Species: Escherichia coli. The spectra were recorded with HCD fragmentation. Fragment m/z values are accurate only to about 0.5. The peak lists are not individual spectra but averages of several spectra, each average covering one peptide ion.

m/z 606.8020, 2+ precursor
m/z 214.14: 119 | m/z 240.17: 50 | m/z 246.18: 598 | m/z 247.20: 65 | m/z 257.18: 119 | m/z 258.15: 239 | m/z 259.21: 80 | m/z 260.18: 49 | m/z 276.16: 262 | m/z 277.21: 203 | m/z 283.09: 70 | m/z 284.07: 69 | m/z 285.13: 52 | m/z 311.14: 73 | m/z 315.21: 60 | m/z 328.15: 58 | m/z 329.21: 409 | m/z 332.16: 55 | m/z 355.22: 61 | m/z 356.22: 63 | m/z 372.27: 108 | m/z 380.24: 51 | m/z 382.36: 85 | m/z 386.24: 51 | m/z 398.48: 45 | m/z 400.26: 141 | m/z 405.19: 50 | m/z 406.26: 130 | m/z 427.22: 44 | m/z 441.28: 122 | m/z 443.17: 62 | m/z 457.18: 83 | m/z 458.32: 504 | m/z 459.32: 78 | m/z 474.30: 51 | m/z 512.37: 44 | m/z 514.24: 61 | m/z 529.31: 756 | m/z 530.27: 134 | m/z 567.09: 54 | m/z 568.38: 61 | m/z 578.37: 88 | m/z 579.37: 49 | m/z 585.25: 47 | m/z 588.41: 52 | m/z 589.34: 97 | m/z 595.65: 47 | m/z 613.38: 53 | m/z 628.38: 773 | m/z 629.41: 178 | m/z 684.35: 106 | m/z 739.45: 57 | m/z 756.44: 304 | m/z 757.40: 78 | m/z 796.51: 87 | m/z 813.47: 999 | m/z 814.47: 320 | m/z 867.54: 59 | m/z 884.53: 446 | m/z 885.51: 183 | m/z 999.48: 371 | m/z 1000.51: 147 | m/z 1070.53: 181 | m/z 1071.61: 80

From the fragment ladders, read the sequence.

Precursor m/z 606.8020, charge 2+, neutral mass 1211.589 Da.

y ladder as read from the C-terminus, with water plus a proton (19.018) as the base:
y2 246.18: +227.16 = a mass that would fit A + R, or K/Q + V, or L/I + N
y4 458.32: +212.14 = a mass that would fit D + P, or L/I + V
y5 529.31: +70.99 = A
y6 628.38: +99.07 = V
y7 756.44: +128.06 = K/Q
y8 813.47: +57.03 = G
y9 884.53: +71.06 = A
y10 999.48: +114.95 = D
y11 1070.53: +71.05 = A
From: last y ion; to: whole peptide (MH+); difference: 142.07 = possibly A + A

b ladder from the N-terminus, baseline proton = 1.007:
b ion 214.14: +213.13 = a mass that would fit G + R, or N + V
b ion 329.21: +115.07 = D
b ion 400.26: +71.05 = A
b ion 457.18: +56.92 = G
b ion 585.25: +128.07 = K/Q
b ion 684.35: +99.10 = V

Combined: {142.07}ADAG(K/Q)VA{212.14}{227.16}. These steps give only the mass of each gap.

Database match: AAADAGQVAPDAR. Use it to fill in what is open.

AA weighs 142.074, for the gap of 142.07.
PD weighs 212.080, for the gap of 212.14.
AR weighs 227.138, for the gap of 227.16.
The peptide's calculated mass is 1211.589 Da.

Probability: 99%
Assignments: y2 +AR = 246.18, y4 +PD = 458.32, y5 +A = 529.31, y6 +V = 628.38, y7 +Q = 756.44, y8 +G = 813.47, y9 +A = 884.53, y10 +D = 999.48, y11 +A = 1070.53, b3 +AAA = 214.14, b4 +D = 329.21, b5 +A = 400.26, b6 +G = 457.18, b7 +Q = 585.25, b8 +V = 684.35, y4-NH3 = 441.28, y5-NH3 = 512.37, y7-NH3 = 739.45, y8-NH3 = 796.51, y9-NH3 = 867.54, b4-H2O = 311.14, b7-NH3 = 568.38, a5 = 372.27, y4 13C = 459.32, y5 13C = 530.27, y6 13C = 629.41, y7 13C = 757.40, y8 13C = 814.47, y9 13C = 885.51, y10 13C = 1000.51, y11 13C = 1071.61